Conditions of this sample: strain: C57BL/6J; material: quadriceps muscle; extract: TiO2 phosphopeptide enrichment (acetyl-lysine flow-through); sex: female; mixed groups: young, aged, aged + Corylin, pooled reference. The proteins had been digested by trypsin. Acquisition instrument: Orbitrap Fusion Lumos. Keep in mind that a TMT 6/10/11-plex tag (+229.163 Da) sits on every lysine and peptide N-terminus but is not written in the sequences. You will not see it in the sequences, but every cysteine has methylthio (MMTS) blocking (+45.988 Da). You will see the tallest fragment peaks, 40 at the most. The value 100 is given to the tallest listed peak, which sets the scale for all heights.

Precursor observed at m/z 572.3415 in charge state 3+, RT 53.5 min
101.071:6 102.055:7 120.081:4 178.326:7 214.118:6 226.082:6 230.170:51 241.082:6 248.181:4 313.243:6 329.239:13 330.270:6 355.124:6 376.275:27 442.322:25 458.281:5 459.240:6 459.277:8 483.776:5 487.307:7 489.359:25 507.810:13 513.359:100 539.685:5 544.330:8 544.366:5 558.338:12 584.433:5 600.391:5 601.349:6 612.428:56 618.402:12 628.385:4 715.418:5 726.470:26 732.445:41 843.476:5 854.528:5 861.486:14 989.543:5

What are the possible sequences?
VLAVNQENEKL [confident]

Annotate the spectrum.
ion	m/z
immonium Q	101.071
immonium E	102.055
int. VN	214.118
cleaved tag	230.170
b1	329.239
b2	442.322
int. EK	487.307
y2	489.359
b3	513.359
a4	584.433
y3-18	600.391
int. NEK	601.349
b4	612.428
y3	618.402
y4-17	715.418
b5	726.470
y4	732.445
y5-18	843.476
b6	854.528
y5	861.486
y6	989.543